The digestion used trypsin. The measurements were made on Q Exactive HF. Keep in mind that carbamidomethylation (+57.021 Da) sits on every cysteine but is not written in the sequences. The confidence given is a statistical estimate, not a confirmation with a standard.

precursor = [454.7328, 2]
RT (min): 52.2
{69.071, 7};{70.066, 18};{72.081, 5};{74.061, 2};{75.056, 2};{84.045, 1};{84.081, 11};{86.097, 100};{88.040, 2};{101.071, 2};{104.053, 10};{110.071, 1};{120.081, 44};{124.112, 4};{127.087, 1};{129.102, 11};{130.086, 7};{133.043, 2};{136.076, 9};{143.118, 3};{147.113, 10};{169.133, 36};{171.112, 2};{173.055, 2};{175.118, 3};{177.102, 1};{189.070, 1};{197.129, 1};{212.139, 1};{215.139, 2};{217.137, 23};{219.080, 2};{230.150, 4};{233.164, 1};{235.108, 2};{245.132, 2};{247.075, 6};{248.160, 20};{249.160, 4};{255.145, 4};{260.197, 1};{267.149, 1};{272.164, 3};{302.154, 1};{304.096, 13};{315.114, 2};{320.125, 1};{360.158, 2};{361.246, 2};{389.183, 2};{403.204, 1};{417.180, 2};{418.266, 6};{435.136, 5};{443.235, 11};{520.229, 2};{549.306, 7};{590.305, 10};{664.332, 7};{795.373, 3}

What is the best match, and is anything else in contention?
1. IMDMGITK (99%)

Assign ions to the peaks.
74.061,immonium T
84.081,immonium K-NH3
86.097,immonium L/I
88.040,immonium D
104.053,immonium M
129.102,y1-H2O
130.086,y1-NH3
143.118,internal GI-CO
147.113,y1
171.112,internal GI
189.070,internal MG
197.129,internal IT-H2O
215.139,internal IT
217.137,a2
219.080,internal MD-CO
230.150,y2-H2O
245.132,b2
247.075,internal MD
248.160,y2
302.154,internal MGI
304.096,internal DMG
360.158,b3
361.246,y3
389.183,y7-H2O 2+
403.204,internal MGIT
417.180,internal DMGI
418.266,y4
435.136,internal MDMG
549.306,y5
664.332,y6
795.373,y7

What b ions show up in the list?
b2 and b3.

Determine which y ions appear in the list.
y1, y2, y3, y4, y5, y6 and y7.